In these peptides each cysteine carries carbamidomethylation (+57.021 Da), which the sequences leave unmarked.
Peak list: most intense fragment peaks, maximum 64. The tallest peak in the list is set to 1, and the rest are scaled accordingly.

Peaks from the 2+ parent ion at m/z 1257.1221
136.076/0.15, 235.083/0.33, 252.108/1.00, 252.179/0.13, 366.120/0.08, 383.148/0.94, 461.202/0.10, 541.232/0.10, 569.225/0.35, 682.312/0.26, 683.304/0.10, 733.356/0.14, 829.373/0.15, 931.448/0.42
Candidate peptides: {"NHMWIFVNALIENPTFDSQTK[+8.0142]": "90%"}
Formula: C108[13C]6H169N27[15N]2O33S; Backbone bonds with an ion: 7 of 20; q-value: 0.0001; Source protein: DNA topoisomerase 2-alpha (TOP2A, P11388); Residues: 358-378; Protein's organism: Homo sapiens; Stretches of unproven order: N1-H2, V7-N13, P14-T15, F16-K21
Fragment annotation:
  252.11 b2
  383.15 b3
  931.45 y8
  569.23 b4
  235.08 b2-NH3
  682.31 b5
  829.37 b6
  733.36 y6
  541.23 a4
  461.20 PTFD internal
  366.12 b3-NH3

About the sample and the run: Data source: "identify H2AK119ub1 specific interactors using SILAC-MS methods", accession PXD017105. The sample material stems from Homo sapiens. Digestion of the proteins employed trypsin. Run on Q Exactive, fragmented with HCD.